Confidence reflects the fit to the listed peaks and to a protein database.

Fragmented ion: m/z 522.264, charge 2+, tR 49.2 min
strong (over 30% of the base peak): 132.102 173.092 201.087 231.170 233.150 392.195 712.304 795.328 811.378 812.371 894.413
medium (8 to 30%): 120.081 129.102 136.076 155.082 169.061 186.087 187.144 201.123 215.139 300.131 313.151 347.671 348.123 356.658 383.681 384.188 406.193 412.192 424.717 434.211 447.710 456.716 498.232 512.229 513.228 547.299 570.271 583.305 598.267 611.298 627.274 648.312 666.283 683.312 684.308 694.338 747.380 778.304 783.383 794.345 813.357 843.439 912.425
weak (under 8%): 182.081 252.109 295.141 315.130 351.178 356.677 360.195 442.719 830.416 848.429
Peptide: AEM[+15.9949]LHNVTL
Chance of being right: 99%
Mods: oxidation on M3
Theoretical neutral mass: 1042.5117 Da
Explained intensity: 58%
Bonds covered: 6 of 8
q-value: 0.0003
Source protein: Gamma-parvin (PARVG, Q9HBI0)
Residues: 269-277
Taxon: Homo sapiens
Order not fixed by the main ion series: A1-E2, L4-H5
Peak labels: y1 132.102, a2 173.092, b2 201.087, VT internal 201.123, y2-H2O 215.139, y2 233.150, HN internal 252.109, b3 348.123, HNV internal 351.178, b6++ 356.658, b7++ 406.193, b8-H2O++ 447.710, b8++ 456.716, M[+15.9949]LHN internal 512.229, a5 570.271, b5 598.267, b6-CH4SO 648.312, b6 712.304, b7-CH4SO 747.380, a7 783.383, b7-NH3 794.345, b7 811.378, y7 843.439, b8-CH4SO 848.429, b8-H2O 894.413, b8 912.425

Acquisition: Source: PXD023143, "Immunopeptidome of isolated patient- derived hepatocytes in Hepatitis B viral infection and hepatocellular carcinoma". The sample was prepared from Homo sapiens. Conditions of this sample: extract: HLA-I bound peptides (immunoprecipitation). These are peptides measured without any protease digest. Spectra were acquired by HCD fragmentation; the instrument was Orbitrap Fusion Lumos.